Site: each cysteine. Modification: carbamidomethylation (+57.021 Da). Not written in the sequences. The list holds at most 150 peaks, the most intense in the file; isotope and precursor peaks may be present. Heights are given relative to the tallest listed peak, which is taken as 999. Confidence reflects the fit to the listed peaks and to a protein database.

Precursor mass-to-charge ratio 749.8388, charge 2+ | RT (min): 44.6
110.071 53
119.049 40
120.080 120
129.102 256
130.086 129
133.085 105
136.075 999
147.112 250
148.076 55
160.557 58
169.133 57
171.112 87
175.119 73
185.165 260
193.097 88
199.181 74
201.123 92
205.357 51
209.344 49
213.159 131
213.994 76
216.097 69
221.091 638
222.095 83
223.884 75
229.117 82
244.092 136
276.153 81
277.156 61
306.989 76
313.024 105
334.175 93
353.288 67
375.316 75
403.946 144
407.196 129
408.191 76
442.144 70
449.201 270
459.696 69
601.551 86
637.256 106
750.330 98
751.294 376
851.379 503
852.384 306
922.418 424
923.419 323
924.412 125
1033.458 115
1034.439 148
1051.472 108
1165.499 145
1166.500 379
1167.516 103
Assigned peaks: y(1) +K = 147.112, y(2) +E = 276.153, y(3) +M = 407.196, y(7) = 851.379, y(8) +A = 922.418, y(10) +DQ = 1165.499, b(2) +YG = 221.091, b(3) +L = 334.175, b(4) +D = 449.201, y(1)-18 = 129.102, y(1)-17 = 130.086, y(9)-17 = 1033.458, a(2) = 193.097, internal-GL = 171.112, internal-LD-28 = 201.123, internal-DQ-28 = 216.097, internal-LD = 229.117, internal-DQ = 244.092, Imm-Y = 136.075, b(2) 13C = 222.095, y(7) 13C = 852.384, y(8) 13C = 923.419
Assignment: YGLDQATLDDMEK (near certain)
Formula: C63H99N15O25S
Theoretical neutral mass: 1497.6657 Da
Mass error: -1.8 ppm
Bonds covered: 8 of 12
From protein: Mediator of RNA polymerase II transcription subunit 14 (MED14, O60244)
Observed mass: 1497.663 Da
Residues whose order the peaks leave open: Y1-G2, T7-D10

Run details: The sample originates from Homo sapiens. Precursors were fragmented using HCD.